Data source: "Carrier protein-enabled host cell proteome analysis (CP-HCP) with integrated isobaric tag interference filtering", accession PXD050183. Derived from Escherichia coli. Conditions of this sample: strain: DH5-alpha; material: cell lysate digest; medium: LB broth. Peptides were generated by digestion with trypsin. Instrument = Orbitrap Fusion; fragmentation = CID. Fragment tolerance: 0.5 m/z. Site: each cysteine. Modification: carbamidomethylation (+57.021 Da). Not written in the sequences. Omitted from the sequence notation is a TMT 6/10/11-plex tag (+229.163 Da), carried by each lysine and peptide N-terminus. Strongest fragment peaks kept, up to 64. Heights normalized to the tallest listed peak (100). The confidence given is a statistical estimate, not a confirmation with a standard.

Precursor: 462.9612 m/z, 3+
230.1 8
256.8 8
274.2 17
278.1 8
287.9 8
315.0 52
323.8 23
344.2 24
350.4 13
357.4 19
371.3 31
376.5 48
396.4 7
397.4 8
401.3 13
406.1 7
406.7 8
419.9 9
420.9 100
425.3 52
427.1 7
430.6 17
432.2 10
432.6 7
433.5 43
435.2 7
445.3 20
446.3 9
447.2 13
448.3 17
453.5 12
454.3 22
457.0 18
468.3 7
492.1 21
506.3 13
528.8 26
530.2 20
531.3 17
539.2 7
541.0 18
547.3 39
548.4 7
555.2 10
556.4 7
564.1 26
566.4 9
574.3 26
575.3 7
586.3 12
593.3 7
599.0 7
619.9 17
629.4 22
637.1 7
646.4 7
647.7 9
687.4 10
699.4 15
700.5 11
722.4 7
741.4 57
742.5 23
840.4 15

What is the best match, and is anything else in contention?
IGMPIVNGK (0.99)

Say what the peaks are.
  420.9 b6²⁺
  741.4 b5
  315.0 b4²⁺
  376.5 y1
  433.5 y2
  547.3 y3
  371.3 b5²⁺
  323.8 y4²⁺
  742.5 b5+i
  840.4 b6
  506.3 b8²⁺
  646.4 y4
  548.4 y3+i

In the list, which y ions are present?
y1, y2, y3 and y4.